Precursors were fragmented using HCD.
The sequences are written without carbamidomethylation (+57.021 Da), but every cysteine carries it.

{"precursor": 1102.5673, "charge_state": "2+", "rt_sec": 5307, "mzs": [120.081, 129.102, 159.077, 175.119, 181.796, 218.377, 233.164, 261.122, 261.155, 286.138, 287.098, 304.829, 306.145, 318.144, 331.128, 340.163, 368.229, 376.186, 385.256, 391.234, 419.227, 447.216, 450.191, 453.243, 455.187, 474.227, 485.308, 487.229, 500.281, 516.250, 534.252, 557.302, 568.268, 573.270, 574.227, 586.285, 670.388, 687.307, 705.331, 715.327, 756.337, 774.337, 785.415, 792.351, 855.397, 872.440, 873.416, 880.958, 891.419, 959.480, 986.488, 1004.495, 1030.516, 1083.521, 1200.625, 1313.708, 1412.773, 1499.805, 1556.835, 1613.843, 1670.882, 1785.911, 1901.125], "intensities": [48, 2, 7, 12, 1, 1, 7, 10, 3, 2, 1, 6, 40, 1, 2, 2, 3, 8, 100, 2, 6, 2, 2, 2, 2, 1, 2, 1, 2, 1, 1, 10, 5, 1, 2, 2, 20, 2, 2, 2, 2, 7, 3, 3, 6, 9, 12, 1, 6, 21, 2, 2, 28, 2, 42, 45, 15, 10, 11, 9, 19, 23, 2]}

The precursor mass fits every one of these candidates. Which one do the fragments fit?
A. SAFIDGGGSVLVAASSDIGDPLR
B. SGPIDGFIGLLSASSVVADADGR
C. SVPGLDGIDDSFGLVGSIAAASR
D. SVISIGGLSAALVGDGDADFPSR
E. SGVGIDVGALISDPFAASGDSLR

Option A, SAFIDGGGSVLVAASSDIGDPLR. The matched b and y ions number 25 for A, 2 for B, 1 for C, 1 for D and 3 for E.

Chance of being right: 99%
Fragment ions:
- y3, 385.26
- immonium F, 120.08
- y13, 1313.71
- y12, 1200.63
- b3, 306.15
- y10, 1030.52
- y19, 1785.91
- y9, 959.48
- y6, 670.39
- y18, 1670.88
- y14, 1412.77
- y1, 175.12
- b10-H2O, 873.42
- y16, 1556.84
- y5, 557.30
- y15, 1499.81
- y17, 1613.84
- y8, 872.44
- FID internal, 376.19
- b9-H2O, 774.34
- b2, 159.08
- b4, 419.23
- b10, 891.42
- b9, 792.35
- y3-NH3, 368.23
- y7, 785.42
- b8-H2O, 687.31
- b11-H2O, 986.49
- y4, 500.28
- b11, 1004.50
- b8, 705.33
- IDG internal, 286.14
- a4, 391.23
- b6-H2O, 573.27
- b5-H2O, 516.25
- b5, 534.25
- DGGG internal, 287.10